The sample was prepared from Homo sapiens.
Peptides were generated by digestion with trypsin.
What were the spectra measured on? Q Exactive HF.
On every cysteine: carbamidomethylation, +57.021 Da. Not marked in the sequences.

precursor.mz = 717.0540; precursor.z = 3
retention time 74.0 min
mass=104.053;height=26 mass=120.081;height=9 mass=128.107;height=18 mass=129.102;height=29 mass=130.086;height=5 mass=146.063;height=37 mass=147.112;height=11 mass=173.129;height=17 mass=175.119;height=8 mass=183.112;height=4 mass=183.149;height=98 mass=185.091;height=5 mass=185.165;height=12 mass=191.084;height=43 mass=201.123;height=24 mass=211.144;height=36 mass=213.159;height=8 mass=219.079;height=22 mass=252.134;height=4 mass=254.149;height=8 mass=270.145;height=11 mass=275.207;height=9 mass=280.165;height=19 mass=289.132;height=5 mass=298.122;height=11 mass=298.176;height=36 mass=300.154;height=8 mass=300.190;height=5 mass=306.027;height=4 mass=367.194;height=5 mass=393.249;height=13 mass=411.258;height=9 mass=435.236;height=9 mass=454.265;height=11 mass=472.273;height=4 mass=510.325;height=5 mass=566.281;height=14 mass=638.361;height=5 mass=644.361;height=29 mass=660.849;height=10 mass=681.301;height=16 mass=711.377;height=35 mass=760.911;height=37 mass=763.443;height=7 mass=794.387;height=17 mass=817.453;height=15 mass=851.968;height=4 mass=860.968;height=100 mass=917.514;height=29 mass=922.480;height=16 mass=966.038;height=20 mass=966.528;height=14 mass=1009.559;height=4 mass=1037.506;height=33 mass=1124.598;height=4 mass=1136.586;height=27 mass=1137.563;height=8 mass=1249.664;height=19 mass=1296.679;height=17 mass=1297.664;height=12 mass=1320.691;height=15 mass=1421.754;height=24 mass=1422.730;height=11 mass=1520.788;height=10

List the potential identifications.
1. MSPLSIVTALVDKIDMCKK (near certain)

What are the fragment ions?
y1+ (147.112), y2+ (275.207), y3+ (435.236), y4+ (566.281), y5+ (681.301), y6+ (794.387), y7+ (922.480), y8+ (1037.506), y9+ (1136.586), y10+ (1249.664), y11+ (1320.691), y11++ (660.849), y12+ (1421.754), y12++ (711.377), y13+ (1520.788), y13++ (760.911), y14++ (817.453), y15++ (860.968), y16++ (917.514), y17++ (966.038), y17+++ (644.361), y18++ (1009.559), b2+ (219.079), y1-H2O+ (129.102), y1-NH3+ (130.086), y15-H2O++ (851.968), b3-H2O+ (298.122), a2+ (191.084), int. LS-CO (173.129), int. LS-H2O (183.112), int. PL-CO (183.149), int. SP (185.091), int. IV-CO (185.165), int. LS (201.123), int. PL (211.144), int. IV (213.159), int. SPL-H2O (280.165), int. CK (289.132), int. SPL (298.176), int. SIV (300.190), int. PLSI (411.258), int. PLSIV (510.325), Imm-M (104.053)